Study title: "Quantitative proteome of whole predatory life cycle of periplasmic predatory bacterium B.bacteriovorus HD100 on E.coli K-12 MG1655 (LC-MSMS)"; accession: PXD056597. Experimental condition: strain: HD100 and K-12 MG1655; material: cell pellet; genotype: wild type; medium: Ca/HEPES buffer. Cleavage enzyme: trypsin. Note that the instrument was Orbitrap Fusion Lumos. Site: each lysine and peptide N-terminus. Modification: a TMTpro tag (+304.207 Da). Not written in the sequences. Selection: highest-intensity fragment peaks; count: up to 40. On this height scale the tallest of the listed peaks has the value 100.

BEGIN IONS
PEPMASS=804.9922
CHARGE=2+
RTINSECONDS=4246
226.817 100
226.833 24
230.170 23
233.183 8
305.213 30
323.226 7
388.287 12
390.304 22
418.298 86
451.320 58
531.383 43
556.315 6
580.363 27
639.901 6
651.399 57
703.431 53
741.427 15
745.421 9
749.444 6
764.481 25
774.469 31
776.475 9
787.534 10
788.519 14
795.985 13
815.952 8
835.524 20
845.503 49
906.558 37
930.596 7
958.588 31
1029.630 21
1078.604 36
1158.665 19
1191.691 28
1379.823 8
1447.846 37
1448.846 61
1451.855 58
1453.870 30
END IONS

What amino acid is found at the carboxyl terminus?
Lysine, written K.

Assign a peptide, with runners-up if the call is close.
{"LIGDAALAEK": "secure"}

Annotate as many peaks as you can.
451.320 y1
580.363 y2
651.399 y3
764.481 y4
835.524 y5
906.558 y6
1078.604 y8
1191.691 y9
418.298 b1
531.383 b2
703.431 b4
774.469 b5
845.503 b6
958.588 b7
1029.630 b8
1158.665 b9
390.304 a1
930.596 a7
795.985 precursor-18^2+
305.213 cleaved tag